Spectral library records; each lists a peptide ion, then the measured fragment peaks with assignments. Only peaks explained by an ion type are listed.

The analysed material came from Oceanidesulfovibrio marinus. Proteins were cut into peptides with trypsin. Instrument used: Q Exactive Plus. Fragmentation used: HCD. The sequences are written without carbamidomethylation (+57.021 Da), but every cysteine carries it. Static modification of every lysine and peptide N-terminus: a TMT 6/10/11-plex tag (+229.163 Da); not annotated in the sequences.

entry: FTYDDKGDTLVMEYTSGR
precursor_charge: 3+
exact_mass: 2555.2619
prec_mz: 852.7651
peak_mz: [104.0531, 112.0872, 136.0756, 157.1081, 158.0922, 175.1188, 215.1134, 230.1700, 232.1404, 261.0898, 302.1456, 319.1722, 349.2427, 377.2384, 403.1933, 420.2187, 450.2905, 478.2854, 530.3143, 583.2829, 614.8333, 641.3500, 643.3438, 645.3401, 700.8584, 712.3268, 742.3758, 751.3817, 756.3764, 799.4174, 807.9244, 834.4344, 843.3640, 843.4418, 846.7585, 857.4575, 871.4025, 892.4474, 900.9531, 922.9765, 923.4811, 942.4346, 958.4641, 958.9686, 987.5010, 1039.9958, 1055.5194, 1069.0288, 1090.5225, 1119.5557, 1156.5660, 1271.5962, 1328.6198]
ab: [0.03, 0.07, 0.14, 0.03, 0.12, 0.27, 0.05, 0.74, 0.06, 0.03, 0.08, 0.06, 0.10, 0.29, 0.06, 0.07, 0.03, 0.14, 0.05, 0.34, 0.11, 0.05, 0.04, 0.03, 1.00, 0.08, 0.04, 0.15, 0.47, 0.05, 0.29, 0.03, 0.14, 0.83, 0.27, 0.35, 0.51, 0.03, 0.47, 0.12, 0.17, 0.13, 0.04, 0.06, 0.28, 0.06, 0.08, 0.08, 0.17, 0.03, 0.46, 0.03, 0.06]
ion: ["immonium M", "immonium R-NH3", "immonium Y", "y1-H2O", "y1-NH3", "y1", "y2-NH3", "whole tag", "y2", "internal ME", "y3-NH3", "y3", "a1", "b1", "y4-NH3", "y4", "a2", "b2", "internal DKG", "y5", "b6²⁺", "b3", "b7²⁺", "internal DDKG", "b8²⁺", "y6", "b9-H2O²⁺", "b9²⁺", "b4", "b10-NH3²⁺", "b10²⁺", "y13-H2O²⁺", "y7", "y13²⁺", "precursor-H2O³⁺", "b11²⁺", "b5", "y14-NH3²⁺", "y14²⁺", "b12²⁺", "b12²⁺ isotope", "y8", "y15²⁺", "y15²⁺ isotope", "b13²⁺", "y16²⁺", "y9", "b14²⁺", "y17²⁺", "b15²⁺", "y10", "y11", "y12"]
Match confidence: firm

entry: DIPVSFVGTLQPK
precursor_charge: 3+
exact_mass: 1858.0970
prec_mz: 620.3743
peak_mz: [120.0808, 159.0756, 169.1326, 187.1431, 197.1273, 207.1124, 215.1383, 219.1483, 230.1696, 235.1071, 237.1674, 240.1335, 242.1495, 247.1425, 254.1492, 258.1441, 272.1595, 345.1957, 376.2747, 400.2184, 458.2797, 473.3274, 583.3746, 584.3586, 601.3859, 654.4008, 714.4702, 723.4225, 741.4329, 854.5301, 860.5074, 870.4901, 872.5396, 888.5018, 987.5667, 1044.5917, 1127.6287, 1145.6448]
ab: [0.46, 0.02, 0.01, 0.02, 0.02, 0.02, 0.04, 0.02, 0.14, 0.02, 0.05, 0.05, 0.06, 0.02, 0.05, 0.01, 0.01, 0.04, 0.19, 0.01, 0.13, 1.00, 0.05, 0.13, 0.12, 0.10, 0.04, 0.17, 0.17, 0.02, 0.03, 0.05, 0.06, 0.24, 0.06, 0.03, 0.07, 0.02]
ion: ["immonium F", "internal GT", "internal PV-CO", "internal TL-CO", "internal PV", "internal SF-CO", "internal TL", "internal FV-CO", "whole tag", "internal SF", "y2²⁺", "internal VGT-H2O", "internal LQ", "internal FV", "internal GTL-H2O", "internal VGT", "internal GTL", "b1", "y1", "internal GTLQ", "b2", "y2", "y3-H2O", "y3-NH3", "y3", "b4", "y4", "b5-H2O", "b5", "y6-H2O", "a6", "b6-H2O", "y6", "b6", "b7", "b8", "b9-H2O", "b9"]
Match confidence: firm

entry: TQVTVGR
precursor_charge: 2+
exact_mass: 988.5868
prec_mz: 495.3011
peak_mz: [101.0715, 112.0871, 157.1081, 158.0923, 175.1189, 215.1136, 230.1700, 232.1400, 303.2226, 314.1822, 321.1937, 330.1992, 331.2180, 432.2573, 459.2754, 486.2956, 558.3444, 641.3849, 659.3892, 740.4489, 758.4619, 815.4836]
ab: [0.04, 0.19, 0.06, 0.52, 1.00, 0.27, 0.52, 0.16, 0.04, 0.04, 0.06, 0.07, 0.10, 0.04, 0.07, 0.15, 0.13, 0.07, 0.24, 0.05, 0.08, 0.08]
ion: ["immonium Q", "immonium R-NH3", "y1-H2O", "y1-NH3", "y1", "y2-NH3", "whole tag", "y2", "a1", "y3-NH3", "y6-H2O²⁺", "y6²⁺", "b1", "y4", "b2", "precursor-H2O²⁺", "b3", "b4-H2O", "b4", "b5-H2O", "b5", "b6"]
Match confidence: firm

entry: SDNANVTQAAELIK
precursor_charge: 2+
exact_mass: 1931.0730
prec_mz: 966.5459
peak_mz: [230.1131, 230.1699, 317.2022, 376.2749, 432.2287, 489.3587, 546.2726, 589.3152, 602.4420, 617.3083, 731.3502, 731.4889, 802.4285, 802.5251, 830.4210, 873.5617, 913.4600, 931.4659, 957.5441, 958.0357, 1001.6219, 1059.5262, 1060.5333, 1102.6697, 1130.5625, 1201.6050, 1201.7478, 1315.7821, 1316.7927, 1330.6398, 1443.7249, 1500.8547, 1556.8124, 1557.8121]
ab: [0.04, 0.60, 0.09, 1.00, 0.50, 0.27, 0.11, 0.07, 0.26, 0.12, 0.17, 0.10, 0.08, 0.16, 0.27, 0.19, 0.04, 0.12, 0.17, 0.50, 0.07, 0.08, 0.09, 0.19, 0.12, 0.06, 0.06, 0.05, 0.05, 0.17, 0.14, 0.13, 0.08, 0.14]
ion: ["internal TQ", "whole tag", "b1", "y1", "b2", "y2", "b3", "a4", "y3", "b4", "b5", "y4", "a6", "y5", "b6", "y6", "b7-H2O", "b7", "precursor-H2O²⁺", "precursor-NH3²⁺", "y7", "b8", "b8 isotope", "y8", "b9", "b10", "y9", "y10", "y10 isotope", "b11", "b12", "y12", "b13", "b13 isotope"]
Match confidence: firm

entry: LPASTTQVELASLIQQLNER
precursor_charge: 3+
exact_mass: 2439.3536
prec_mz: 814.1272
peak_mz: [101.0713, 102.0553, 175.1188, 201.1233, 212.1027, 215.1386, 228.1340, 229.1180, 230.1130, 230.1698, 242.1492, 243.1337, 254.1499, 257.1241, 272.1606, 304.1609, 315.2591, 339.1653, 342.2019, 343.2534, 357.1754, 385.2000, 401.1767, 418.2042, 511.3438, 531.2905, 580.3645, 598.3763, 641.3365, 642.3194, 659.3465, 681.4125, 699.4240, 769.3942, 770.3793, 782.4614, 787.4050, 800.4705, 883.4616, 900.4892, 910.5258, 928.5305, 1013.5744, 1027.5978, 1082.5928, 1083.5818, 1100.6047, 1154.6243, 1156.6412, 1171.6409, 1269.7244, 1284.7273, 1340.7601, 1409.7772, 1413.7688]
ab: [0.11, 0.05, 0.36, 0.09, 0.05, 0.06, 0.05, 0.34, 0.23, 0.06, 0.10, 0.08, 0.15, 0.06, 0.07, 0.18, 0.05, 0.06, 0.05, 0.40, 0.12, 0.06, 0.07, 0.47, 0.27, 0.42, 0.06, 0.26, 0.04, 0.07, 0.39, 0.13, 0.39, 0.08, 0.12, 0.09, 0.73, 0.25, 0.05, 1.00, 0.07, 0.72, 0.27, 0.28, 0.04, 0.06, 0.71, 0.05, 0.41, 0.42, 0.06, 0.21, 0.05, 0.08, 0.17]
ion: ["immonium Q", "immonium E", "y1", "internal SL", "internal TQ-H2O", "internal EL-CO", "internal QV", "internal VE", "internal TQ", "whole tag", "internal IQ", "internal EL", "internal LAS-H2O", "internal QQ", "internal LAS", "y2", "a1", "internal QVE-H2O", "internal VEL", "b1", "internal QVE", "y6-H2O²⁺", "y3-NH3", "y3", "b3", "y4", "b4-H2O", "b4", "y5-H2O", "y5-NH3", "y5", "b5-H2O", "b5", "y6-H2O", "y6-NH3", "b6-H2O", "y6", "b6", "y7-NH3", "y7", "b7-H2O", "b7", "y8", "b8", "y9-H2O", "y9-NH3", "y9", "y10-NH3", "b9", "y10", "b10", "y11", "b11", "b12-H2O", "y12"]
Match confidence: firm

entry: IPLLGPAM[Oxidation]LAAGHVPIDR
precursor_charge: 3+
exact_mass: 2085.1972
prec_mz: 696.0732
peak_mz: [110.0716, 175.1189, 226.1185, 230.1700, 294.1566, 315.2589, 316.1321, 343.2538, 368.7082, 373.1536, 397.2188, 432.7386, 468.2566, 483.2576, 500.2825, 553.3909, 599.3516, 666.4749, 674.7399, 710.8712, 723.4962, 736.4063, 744.4356, 793.4309, 793.9651, 840.4843, 864.4688, 872.4826, 891.5883, 935.5031, 974.6212, 1038.6223, 1048.5822, 1131.6305]
ab: [0.32, 0.53, 0.13, 0.64, 0.06, 0.33, 0.19, 0.81, 0.12, 0.17, 0.10, 0.10, 0.13, 0.06, 1.00, 0.25, 0.28, 0.48, 0.41, 0.06, 0.82, 0.19, 0.11, 0.48, 0.06, 0.09, 0.58, 0.09, 0.19, 0.45, 0.07, 0.14, 0.17, 0.07]
ion: ["immonium H", "y1", "internal GPA", "whole tag", "internal GHV", "a1", "internal PAM[Oxidation]", "b1", "y6²⁺", "internal GPAM[Oxidation]", "y7²⁺", "y8²⁺", "y9²⁺", "y4-NH3", "y4", "b3", "y5", "b4", "precursor-CH4SO³⁺", "y14²⁺", "b5", "y6", "b13²⁺", "y7", "b14²⁺", "y17-CH4SO²⁺", "y8", "y17²⁺", "b7", "y9", "b8-CH4SO", "b8", "y10", "y11-CH4SO"]
Match confidence: firm